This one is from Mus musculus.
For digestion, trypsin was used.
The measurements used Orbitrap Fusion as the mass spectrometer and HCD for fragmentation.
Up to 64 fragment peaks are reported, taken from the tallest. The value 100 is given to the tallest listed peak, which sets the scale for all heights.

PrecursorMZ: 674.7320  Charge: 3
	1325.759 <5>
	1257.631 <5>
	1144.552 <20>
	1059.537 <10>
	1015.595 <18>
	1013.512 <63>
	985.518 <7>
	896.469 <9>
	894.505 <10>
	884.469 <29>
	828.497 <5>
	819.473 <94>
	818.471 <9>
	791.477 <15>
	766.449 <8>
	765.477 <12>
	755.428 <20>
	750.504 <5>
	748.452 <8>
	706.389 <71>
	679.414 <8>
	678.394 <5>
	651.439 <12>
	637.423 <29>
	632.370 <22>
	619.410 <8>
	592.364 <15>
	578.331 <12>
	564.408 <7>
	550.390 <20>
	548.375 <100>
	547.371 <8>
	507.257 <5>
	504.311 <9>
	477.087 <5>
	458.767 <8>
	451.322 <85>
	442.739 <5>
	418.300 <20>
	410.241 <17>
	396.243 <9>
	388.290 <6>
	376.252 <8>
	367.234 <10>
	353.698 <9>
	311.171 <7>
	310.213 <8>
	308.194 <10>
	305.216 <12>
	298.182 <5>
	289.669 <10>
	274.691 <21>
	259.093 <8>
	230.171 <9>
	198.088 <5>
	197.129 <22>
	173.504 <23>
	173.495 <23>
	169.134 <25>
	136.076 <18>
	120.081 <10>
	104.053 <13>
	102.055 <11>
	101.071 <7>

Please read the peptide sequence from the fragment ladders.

The precursor ion (m/z 674.7320, charge 3+) has a neutral mass of 2021.174 Da.

y ladder as read from the C-terminus, with water plus a proton (19.018) as the base:
y1 451.322: +432.304 = K(+304.21)
y2 548.375: +97.053 = P
y3 679.414: +131.039 = M
y4 766.449: +87.035 = S
y? 894.505: +128.056 = possibly Q, or A + G
Taking the last y ion from MH+ leaves 1127.68 = a stretch of undetermined residues

Reading the b ions from the N-terminus, with a proton (1.007) as the start:
b1 418.300: +417.293 = L/I with the terminal +304.21
b2 578.331: +160.031 = C(+57.02)
b3 706.389: +128.058 = Q
b4 819.473: +113.084 = L/I
b6 1015.595: +196.122 = possibly P + V

Given the precursor mass, the b ion at 1015.595 and the y ion at 894.505 break bonds that are 113.09 apart: L/I

So far the sequence reads [TMTpro]-LC[Carbamidomethyl]QL(196.122 Da)L(128.056 Da)SMPK[TMTpro], with masses in place of the unread parts. Read L as L or I.

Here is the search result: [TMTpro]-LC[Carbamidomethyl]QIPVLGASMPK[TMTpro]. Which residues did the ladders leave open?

The gap of 196.122 is PV, calculated 196.121.
The gap of 128.056 is GA, calculated 128.059.
Peptide mass: 2021.166 Da (calculated).

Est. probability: 0.99
Peak labels: y(2) 548.375, b(4) 819.473, y(1) 451.322, b(3) 706.389, internal PV-28 169.134, internal PV 197.129, y(2)^2 274.691, b(1) 418.300, b(6) 1015.595, y(5)-18^2 410.241, a(4) 791.477, M immonium 104.053, b(2) 578.331, intact tag 305.216, y(6) 894.505, internal PVLG 367.234, y(3) 679.414, internal IPV 310.213, y(4) 766.449, Q immonium 101.071, a(3) 678.394, b(10)-18 1325.759